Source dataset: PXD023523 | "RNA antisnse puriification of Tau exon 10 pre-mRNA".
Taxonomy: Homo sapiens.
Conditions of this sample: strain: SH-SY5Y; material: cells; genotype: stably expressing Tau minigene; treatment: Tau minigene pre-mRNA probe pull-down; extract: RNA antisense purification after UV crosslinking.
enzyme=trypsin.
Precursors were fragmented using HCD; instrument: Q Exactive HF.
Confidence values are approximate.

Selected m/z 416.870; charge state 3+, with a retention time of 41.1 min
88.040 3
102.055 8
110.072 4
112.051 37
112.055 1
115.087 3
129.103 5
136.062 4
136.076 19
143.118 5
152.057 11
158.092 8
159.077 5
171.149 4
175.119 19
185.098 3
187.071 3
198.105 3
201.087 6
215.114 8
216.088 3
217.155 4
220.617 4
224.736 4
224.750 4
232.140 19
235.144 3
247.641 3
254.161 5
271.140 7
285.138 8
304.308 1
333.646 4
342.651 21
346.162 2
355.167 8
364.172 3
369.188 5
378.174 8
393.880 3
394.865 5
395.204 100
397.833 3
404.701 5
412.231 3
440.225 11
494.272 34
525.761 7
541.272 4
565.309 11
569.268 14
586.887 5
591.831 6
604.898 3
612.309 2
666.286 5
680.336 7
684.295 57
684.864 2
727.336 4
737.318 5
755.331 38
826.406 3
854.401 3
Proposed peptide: PRDAEDAVYGR, 99%
Modified residues: none | Molecular formula: C52H81N17O19 | Calculated mass: 1247.5895 Da | Matched intensity: 74% | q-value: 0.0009 | Protein: Serine/arginine-rich splicing factor 1 (SRSF1, Q07955) | Organism: Homo sapiens | Cleavage: one end was not made by the enzyme
Ions assigned:
88.040 3 immonium D
102.055 8 immonium E
110.072 4 none
112.051 37 none
112.055 1 none
115.087 3 none
129.103 5 none
136.062 4 none
136.076 19 immonium Y
143.118 5 none
152.057 11 none
158.092 8 y1-NH3
159.077 5 internal-DA-CO
171.149 4 none
175.119 19 y1
185.098 3 b3²⁺
187.071 3 internal-DA
198.105 3 y3²⁺
201.087 6 internal-AE
215.114 8 y2-NH3
216.088 3 none
217.155 4 none
220.617 4 b4²⁺
224.736 4 none
224.750 4 none
232.140 19 y2
235.144 3 none
247.641 3 y4²⁺
254.161 5 b2
271.140 7 none
285.138 8 b5²⁺
304.308 1 none
333.646 4 b6-H2O²⁺
342.651 21 b6²⁺
346.162 2 none
355.167 8 none
364.172 3 none
369.188 5 b3
378.174 8 none
393.880 3 none
394.865 5 none
395.204 100 y3
397.833 3 none
404.701 5 none
412.231 3 a4
440.225 11 b4
494.272 34 y4
525.761 7 none
541.272 4 a5
565.309 11 y5
569.268 14 b5
586.887 5 none
591.831 6 none
604.898 3 none
612.309 2 none
666.286 5 b6-H2O
680.336 7 y6
684.295 57 b6
684.864 2 none
727.336 4 a7
737.318 5 b7-H2O
755.331 38 b7
826.406 3 a8
854.401 3 b8